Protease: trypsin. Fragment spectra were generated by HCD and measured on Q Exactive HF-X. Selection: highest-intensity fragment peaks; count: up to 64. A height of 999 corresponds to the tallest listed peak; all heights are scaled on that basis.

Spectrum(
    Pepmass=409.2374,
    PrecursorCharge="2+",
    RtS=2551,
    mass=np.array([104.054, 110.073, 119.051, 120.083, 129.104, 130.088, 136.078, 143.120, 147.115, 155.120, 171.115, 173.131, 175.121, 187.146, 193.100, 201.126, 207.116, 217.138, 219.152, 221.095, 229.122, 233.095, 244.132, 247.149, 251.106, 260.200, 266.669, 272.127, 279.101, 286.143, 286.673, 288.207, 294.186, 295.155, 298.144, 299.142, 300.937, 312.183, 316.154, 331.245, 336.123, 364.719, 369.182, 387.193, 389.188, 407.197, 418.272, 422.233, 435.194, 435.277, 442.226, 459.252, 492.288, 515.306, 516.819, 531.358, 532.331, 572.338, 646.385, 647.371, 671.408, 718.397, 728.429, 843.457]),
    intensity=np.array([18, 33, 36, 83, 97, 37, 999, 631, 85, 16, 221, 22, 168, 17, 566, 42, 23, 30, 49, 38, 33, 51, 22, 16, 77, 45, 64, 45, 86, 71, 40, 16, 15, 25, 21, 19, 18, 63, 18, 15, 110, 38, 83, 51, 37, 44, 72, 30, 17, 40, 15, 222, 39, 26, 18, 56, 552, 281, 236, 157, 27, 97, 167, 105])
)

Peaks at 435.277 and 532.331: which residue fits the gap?
The spacing comes out at 97.054. That corresponds to proline (P), residue mass 97.053.

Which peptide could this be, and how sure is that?
  VADPFLR 99%

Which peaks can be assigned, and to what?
{"120.083": "immonium F", "143.120": "a2", "171.115": "b2", "175.121": "y1", "266.669": "y4^2", "286.143": "b3", "288.207": "y2", "435.277": "y3", "515.306": "y4-17", "532.331": "y4", "718.397": "y6"}
Another precursor seems to contribute: GYYDGVIFHR, charge 3, m/z 409.54; its peaks: b2 221.095, y2 312.183, y3 459.252, y4 572.338, y5 671.408, y6 728.429, y7 843.457